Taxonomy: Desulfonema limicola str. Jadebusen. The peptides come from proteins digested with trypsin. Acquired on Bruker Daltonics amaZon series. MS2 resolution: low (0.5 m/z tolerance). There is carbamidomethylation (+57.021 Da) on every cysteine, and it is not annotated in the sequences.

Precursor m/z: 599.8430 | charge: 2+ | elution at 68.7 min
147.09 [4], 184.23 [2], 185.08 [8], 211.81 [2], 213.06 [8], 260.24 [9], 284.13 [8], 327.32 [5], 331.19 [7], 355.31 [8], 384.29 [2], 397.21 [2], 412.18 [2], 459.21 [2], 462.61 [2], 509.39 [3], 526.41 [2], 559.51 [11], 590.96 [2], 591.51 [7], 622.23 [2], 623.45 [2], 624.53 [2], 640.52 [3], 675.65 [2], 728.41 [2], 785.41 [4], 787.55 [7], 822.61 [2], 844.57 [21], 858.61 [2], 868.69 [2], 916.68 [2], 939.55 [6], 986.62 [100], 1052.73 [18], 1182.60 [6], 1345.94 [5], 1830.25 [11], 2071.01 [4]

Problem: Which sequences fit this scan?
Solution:
* LVAAGNNPMAIK [99%]

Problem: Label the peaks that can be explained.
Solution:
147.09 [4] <y1>, 184.23 [2] <unknown>, 185.08 [8] <a2>, 211.81 [2] <unknown>, 213.06 [8] <b2>, 260.24 [9] <y2>, 284.13 [8] <b3>, 327.32 [5] <a4>, 331.19 [7] <y3>, 355.31 [8] <b4>, 384.29 [2] <unknown>, 397.21 [2] <unknown>, 412.18 [2] <unknown>, 459.21 [2] <unknown>, 462.61 [2] <unknown>, 509.39 [3] <b6-NH3>, 526.41 [2] <b6>, 559.51 [11] <y5>, 590.96 [2] <p-H2O^2>, 591.51 [7] <unknown>, 622.23 [2] <b7-H2O>, 623.45 [2] <b7-NH3>, 624.53 [2] <unknown>, 640.52 [3] <b7>, 675.65 [2] <unknown>, 728.41 [2] <unknown>, 785.41 [4] <unknown>, 787.55 [7] <y7>, 822.61 [2] <unknown>, 844.57 [21] <y8>, 858.61 [2] <unknown>, 868.69 [2] <b9>, 916.68 [2] <unknown>, 939.55 [6] <b10>, 986.62 [100] <y10>, 1052.73 [18] <b11>, 1182.60 [6] <unknown>, 1345.94 [5] <unknown>, 1830.25 [11] <unknown>, 2071.01 [4] <unknown>

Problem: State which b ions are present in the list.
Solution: b2, b3, b4, b6, b7, b9, b10 and b11.

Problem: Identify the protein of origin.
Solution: Chaperonin GroEL (groL, A0A975BD65), residues 105 to 116.